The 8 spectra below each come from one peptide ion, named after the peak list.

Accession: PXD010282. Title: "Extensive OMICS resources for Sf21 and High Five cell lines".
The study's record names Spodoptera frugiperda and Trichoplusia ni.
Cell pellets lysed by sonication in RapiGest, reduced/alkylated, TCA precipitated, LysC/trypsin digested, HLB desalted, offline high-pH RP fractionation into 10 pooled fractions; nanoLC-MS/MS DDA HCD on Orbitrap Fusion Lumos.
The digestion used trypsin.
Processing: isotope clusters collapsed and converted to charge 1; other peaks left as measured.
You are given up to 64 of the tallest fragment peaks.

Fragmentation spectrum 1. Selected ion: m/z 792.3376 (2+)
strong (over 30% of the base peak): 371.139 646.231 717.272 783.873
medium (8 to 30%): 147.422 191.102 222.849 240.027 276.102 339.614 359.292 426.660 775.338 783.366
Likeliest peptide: (pyro)-QMQM(ox)QAASGASTTTTA (probable, 85%)
Error: +0.2 ppm; Protein: Septin (LOC113502968, A0A7E5WJQ3); Protein positions: 364-379
Peaks accounted for: 717.272: b6; 646.231: b5; 371.139: b3; 191.102: y2; 276.102: internal-QM(ox)

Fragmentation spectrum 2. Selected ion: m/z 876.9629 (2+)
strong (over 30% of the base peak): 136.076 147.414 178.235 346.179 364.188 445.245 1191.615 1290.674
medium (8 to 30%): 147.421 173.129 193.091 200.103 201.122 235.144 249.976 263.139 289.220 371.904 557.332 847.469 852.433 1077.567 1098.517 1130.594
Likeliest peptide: VYTVVNTESGQLLAMK (probable, 90%)
Error: -0.9 ppm
Peaks accounted for: 1191.615: y11; 346.179: b3-H2O; 1290.674: y12; 364.188: b3; 136.076: immonium Y; 445.245: b4-H2O; 1077.567: y10; 847.469: y8; 263.139: b2; 235.144: a2; 173.129: internal-TV-CO; 201.122: internal-TV

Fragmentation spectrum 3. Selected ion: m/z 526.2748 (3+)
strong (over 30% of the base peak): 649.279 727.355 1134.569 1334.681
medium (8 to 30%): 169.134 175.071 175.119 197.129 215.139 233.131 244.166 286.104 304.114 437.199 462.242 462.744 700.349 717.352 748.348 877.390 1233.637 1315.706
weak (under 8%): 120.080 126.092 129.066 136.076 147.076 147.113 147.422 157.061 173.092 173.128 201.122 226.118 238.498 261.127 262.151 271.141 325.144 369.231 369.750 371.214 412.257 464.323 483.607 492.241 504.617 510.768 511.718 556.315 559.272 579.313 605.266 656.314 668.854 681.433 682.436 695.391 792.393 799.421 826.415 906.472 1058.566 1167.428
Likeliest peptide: ELTVNRFPQTESR (secure, 98%)
Error: +1.3 ppm
Peaks accounted for: 1334.681: y11; 1134.569: y9; 1233.637: y10; 215.139: a2; 175.119: y1; 717.352: y6; 262.151: y2; 695.391: b6-H2O; 492.241: y4; 510.768: y8++; 559.272: y9-NH3++; 120.080: immonium F

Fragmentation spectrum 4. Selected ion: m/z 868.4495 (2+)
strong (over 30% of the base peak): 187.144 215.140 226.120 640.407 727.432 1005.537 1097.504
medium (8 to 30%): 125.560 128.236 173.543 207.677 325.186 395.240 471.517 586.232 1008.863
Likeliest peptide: TLAGDSSVMFSPPSIVK (probable, 90%)
Error: -1.0 ppm
Peaks accounted for: 187.144: a2; 640.407: y6; 1005.537: y9; 215.140: b2; 727.432: y7; 325.186: b4-H2O

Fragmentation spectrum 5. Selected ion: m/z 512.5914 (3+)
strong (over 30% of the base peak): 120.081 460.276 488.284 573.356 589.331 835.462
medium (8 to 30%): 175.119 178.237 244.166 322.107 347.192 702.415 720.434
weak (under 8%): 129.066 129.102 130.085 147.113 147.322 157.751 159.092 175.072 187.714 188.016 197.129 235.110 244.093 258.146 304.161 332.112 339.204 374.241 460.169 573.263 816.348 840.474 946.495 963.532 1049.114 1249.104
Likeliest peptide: GADSELQDFLLAEK (secure, 99%)
Error: +0.6 ppm; Protein: Mitochondrial import inner membrane translocase subunit (LOC118263697, A0A2H1WSH8); Protein positions: 12-25
Peaks accounted for: 120.081: immonium F; 460.276: y4; 573.356: y5; 835.462: y7; 347.192: y3; 720.434: y6; 702.415: y6-H2O; 946.495: y8-NH3; 129.102: y1-H2O; 460.169: b5; 258.146: y2-H2O; 147.113: y1; 244.093: b3; 963.532: y8; 129.066: b2; 816.348: b8; 332.112: internal-DSE; 130.085: y1-NH3

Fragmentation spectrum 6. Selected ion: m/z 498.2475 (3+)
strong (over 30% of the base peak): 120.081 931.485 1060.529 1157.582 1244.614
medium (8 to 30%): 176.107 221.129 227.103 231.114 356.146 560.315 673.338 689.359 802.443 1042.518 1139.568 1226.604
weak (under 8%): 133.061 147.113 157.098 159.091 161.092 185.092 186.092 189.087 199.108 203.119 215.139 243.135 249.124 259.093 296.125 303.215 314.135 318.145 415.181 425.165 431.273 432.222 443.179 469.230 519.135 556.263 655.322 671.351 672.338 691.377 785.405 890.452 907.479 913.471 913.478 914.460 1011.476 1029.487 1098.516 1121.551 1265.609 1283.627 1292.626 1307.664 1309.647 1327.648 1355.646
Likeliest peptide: FTSPEELEEQRK (secure, 99%)
Error: +0.1 ppm
Peaks accounted for: 1157.582: y9; 1244.614: y10; 120.081: immonium F; 931.485: y7; 1060.529: y8; 802.443: y6; 689.359: y5; 221.129: a2; 1042.518: y8-H2O; 673.338: y11++; 560.315: y4; 1226.604: y10-H2O; 356.146: internal-PEE; 231.114: b2-H2O; 1139.568: y9-H2O; 227.103: internal-PE; 431.273: y3; 249.124: b2; 199.108: internal-PE-CO; 443.179: internal-SPEE; 157.098: internal-SP-CO; 185.092: internal-SP; 314.135: internal-SPE; 913.471: y7-H2O; 296.125: internal-SPE-H2O; 318.145: b3-H2O; 469.230: internal-PEEL; 161.092: internal-TS-CO; 914.460: y7-NH3; 303.215: y2; 1327.648: y11-H2O; 189.087: internal-TS; 215.139: internal-EL-CO; 671.351: y5-H2O; 672.338: y5-NH3; 259.093: internal-EE; 415.181: internal-TSPE; 147.113: y1; 243.135: internal-EL

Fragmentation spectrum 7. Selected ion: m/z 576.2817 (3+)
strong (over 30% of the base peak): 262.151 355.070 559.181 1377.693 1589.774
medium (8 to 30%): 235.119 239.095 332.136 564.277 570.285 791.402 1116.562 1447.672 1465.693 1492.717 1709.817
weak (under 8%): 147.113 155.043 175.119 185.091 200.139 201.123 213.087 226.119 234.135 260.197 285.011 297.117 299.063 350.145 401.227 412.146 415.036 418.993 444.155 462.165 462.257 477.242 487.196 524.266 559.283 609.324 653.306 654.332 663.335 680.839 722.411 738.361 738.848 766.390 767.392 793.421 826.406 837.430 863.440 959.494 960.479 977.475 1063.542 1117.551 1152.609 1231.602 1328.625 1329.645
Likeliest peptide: HPDPFRPFASPTDSR (probable, 90%)
Error: +0.6 ppm; Protein: Protein bric-a-brac 1-like isoform X1 (LOC113504132, A0A7E5WN09); Protein positions: 492-506
Peaks accounted for: 1377.693: y12; 1589.774: y14; 262.151: y2; 1465.693: b13; 1492.717: y13; 1447.672: b13-H2O; 570.285: parent-H2O+++; 235.119: b2; 332.136: b3-H2O; 977.475: y9; 175.119: y1; 213.087: internal-PD; 680.839: y12-NH3++; 401.227: internal-PFR; 350.145: b3; 185.091: internal-SP; 1231.602: b11-H2O; 524.266: b9-H2O++

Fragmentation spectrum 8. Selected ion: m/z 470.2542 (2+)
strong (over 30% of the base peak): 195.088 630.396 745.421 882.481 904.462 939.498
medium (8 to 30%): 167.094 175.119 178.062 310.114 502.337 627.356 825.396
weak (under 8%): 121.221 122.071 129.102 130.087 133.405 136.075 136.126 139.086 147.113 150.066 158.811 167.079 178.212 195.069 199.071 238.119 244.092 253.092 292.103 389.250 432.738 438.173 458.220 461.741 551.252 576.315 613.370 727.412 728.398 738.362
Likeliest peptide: GHDQLTLR (secure, 99%)
Error: +0.5 ppm
Peaks accounted for: 745.421: y6; 195.088: b2; 939.498: parent; 630.396: y5; 882.481: y7; 167.094: a2; 175.119: y1; 502.337: y4; 310.114: b3; 389.250: y3; 613.370: y5-NH3; 728.398: y6-NH3; 432.738: y7-H2O++; 253.092: internal-HD; 461.741: parent-NH3++; 551.252: b5; 292.103: b3-H2O; 438.173: b4; 727.412: y6-H2O; 244.092: internal-DQ